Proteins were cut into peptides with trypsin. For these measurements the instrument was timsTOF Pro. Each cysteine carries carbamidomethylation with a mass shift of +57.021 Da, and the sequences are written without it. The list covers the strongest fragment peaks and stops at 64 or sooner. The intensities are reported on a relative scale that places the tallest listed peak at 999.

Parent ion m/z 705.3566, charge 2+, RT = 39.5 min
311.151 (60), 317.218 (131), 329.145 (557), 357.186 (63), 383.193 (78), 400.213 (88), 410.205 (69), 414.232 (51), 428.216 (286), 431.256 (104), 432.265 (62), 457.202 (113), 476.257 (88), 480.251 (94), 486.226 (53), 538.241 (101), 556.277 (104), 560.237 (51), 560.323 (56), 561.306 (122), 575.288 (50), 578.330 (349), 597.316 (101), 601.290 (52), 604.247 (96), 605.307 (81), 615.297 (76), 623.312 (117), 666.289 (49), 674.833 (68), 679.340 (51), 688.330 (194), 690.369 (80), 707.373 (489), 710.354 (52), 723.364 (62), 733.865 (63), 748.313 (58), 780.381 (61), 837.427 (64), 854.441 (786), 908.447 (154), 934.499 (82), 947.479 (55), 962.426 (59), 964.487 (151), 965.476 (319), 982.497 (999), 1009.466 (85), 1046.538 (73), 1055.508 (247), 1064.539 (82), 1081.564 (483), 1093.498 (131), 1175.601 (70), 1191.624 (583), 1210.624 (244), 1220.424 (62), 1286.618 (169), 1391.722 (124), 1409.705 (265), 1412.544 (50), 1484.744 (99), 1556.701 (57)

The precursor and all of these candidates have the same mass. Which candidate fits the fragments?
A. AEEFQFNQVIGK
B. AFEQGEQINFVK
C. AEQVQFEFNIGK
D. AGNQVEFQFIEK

Choice C, AEQVQFEFNIGK. The number of matched b and y ions is 3 for A, 2 for B, 12 for C and 0 for D.

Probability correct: 0.99
Fragment annotation: 317.218 (y3), 329.145 (b3), 410.205 (b4-H2O), 414.232 (y4-NH3), 428.216 (b4), 431.256 (y4), 556.277 (b5), 561.306 (y5-NH3), 578.330 (y5), 605.307 (y10 2+), 707.373 (y6), 837.427 (y7-NH3), 854.441 (y7), 962.426 (b8-NH3), 964.487 (y8-H2O), 965.476 (y8-NH3), 982.497 (y8), 1064.539 (y9-NH3), 1081.564 (y9), 1093.498 (b9), 1191.624 (y10-H2O), 1409.705 (prec)